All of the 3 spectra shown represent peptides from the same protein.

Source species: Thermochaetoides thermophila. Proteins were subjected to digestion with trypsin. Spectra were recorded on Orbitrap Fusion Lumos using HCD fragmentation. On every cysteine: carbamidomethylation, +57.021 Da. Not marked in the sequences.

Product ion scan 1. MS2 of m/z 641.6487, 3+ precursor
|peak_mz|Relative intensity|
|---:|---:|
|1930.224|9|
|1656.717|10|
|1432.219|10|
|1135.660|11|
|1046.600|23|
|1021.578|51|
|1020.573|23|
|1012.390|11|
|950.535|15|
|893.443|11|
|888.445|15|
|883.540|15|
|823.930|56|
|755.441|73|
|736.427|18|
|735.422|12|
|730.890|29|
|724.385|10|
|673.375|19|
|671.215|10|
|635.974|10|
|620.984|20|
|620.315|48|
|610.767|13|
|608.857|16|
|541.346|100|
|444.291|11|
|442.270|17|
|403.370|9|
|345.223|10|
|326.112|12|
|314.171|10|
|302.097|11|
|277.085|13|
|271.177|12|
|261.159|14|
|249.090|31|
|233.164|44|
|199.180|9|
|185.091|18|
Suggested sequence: M(+15.99)EWDEGLYKDVPVGIR
Posterior probability: 99%
Assignments: a2 249.090 | y5²⁺ 271.177 | b2 277.085 | int DEG 302.097 | y3 345.223 | y8²⁺ 442.270 | y4 444.291 | y5 541.346 | y11²⁺ 608.857 | precursor-CH4SO³⁺ 620.315 | precursor-NH3³⁺ 635.974 | y12²⁺ 673.375 | y13²⁺ 730.890 | y7 755.441 | y14²⁺ 823.930 | y8 883.540 | y15²⁺ 888.445 | y9 1046.600

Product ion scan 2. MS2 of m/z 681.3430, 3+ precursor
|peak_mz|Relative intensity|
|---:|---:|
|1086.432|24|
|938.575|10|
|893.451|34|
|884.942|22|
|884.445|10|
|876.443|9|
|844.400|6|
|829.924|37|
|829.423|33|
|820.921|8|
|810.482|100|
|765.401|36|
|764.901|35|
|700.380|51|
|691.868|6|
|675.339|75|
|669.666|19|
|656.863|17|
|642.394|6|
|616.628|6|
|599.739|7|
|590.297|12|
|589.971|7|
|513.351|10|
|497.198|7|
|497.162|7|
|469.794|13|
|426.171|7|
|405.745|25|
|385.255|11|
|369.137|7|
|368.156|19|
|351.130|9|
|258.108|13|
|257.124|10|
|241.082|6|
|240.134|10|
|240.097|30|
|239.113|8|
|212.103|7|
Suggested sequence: QQQEESSSAEKPAEKPIR
Posterior probability: 99%
Assignments: b2-H2O 239.113 | b2-NH3 240.097 | b2 257.124 | int QE 258.108 | b3-NH3 368.156 | y3 385.255 | y7²⁺ 405.745 | y8²⁺ 469.794 | b4-NH3 497.198 | y4 513.351 | y5 642.394 | y12²⁺ 656.863 | precursor-H2O³⁺ 675.339 | y13-NH3²⁺ 691.868 | y13²⁺ 700.380 | y14²⁺ 764.901 | y14²⁺+i 765.401 | y7 810.482 | y15²⁺ 829.423 | y15²⁺+i 829.924 | y16-H2O²⁺ 884.445 | y16-NH3²⁺ 884.942 | y16²⁺ 893.451 | y8 938.575 | b10-H2O 1086.432

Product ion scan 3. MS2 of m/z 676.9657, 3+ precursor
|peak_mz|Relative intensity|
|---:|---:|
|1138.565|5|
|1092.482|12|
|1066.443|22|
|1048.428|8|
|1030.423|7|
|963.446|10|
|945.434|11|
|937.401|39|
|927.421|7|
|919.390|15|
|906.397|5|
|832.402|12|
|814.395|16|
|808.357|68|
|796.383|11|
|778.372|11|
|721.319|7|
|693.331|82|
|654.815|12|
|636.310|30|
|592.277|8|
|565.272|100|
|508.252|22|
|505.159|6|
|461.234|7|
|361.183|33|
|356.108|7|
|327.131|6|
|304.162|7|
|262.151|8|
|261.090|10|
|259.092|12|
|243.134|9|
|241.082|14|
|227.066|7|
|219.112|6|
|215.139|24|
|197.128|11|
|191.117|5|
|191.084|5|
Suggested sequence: ELEKGSTSMEEDGAGFGER
Posterior probability: 99%
Assignments: a2 215.139 | int EE-H2O 241.082 | b2 243.134 | int EE 259.092 | int ME 261.090 | y2 304.162 | y3 361.183 | int MEED 505.159 | y4 508.252 | y5 565.272 | y6 636.310 | y7 693.331 | y8 808.357 | b8-H2O 814.395 | b8 832.402 | y9-H2O 919.390 | y9 937.401 | b9-H2O 945.434 | b9 963.446 | y10-H2O 1048.428 | y10 1066.443 | b10 1092.482

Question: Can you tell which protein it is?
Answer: Oxidoreductase-like domain-containing protein (CTHT_0044890, G0S982, Chaetomium thermophilum).

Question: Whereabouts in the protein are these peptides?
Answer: QQQEESSSAEKPAEKPIR (156-173), ELEKGSTSMEEDGAGFGER (320-338), MEWDEGLYKDVPVGIR (339-354).

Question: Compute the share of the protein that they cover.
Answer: Together they cover 53 out of 380 residues (14%).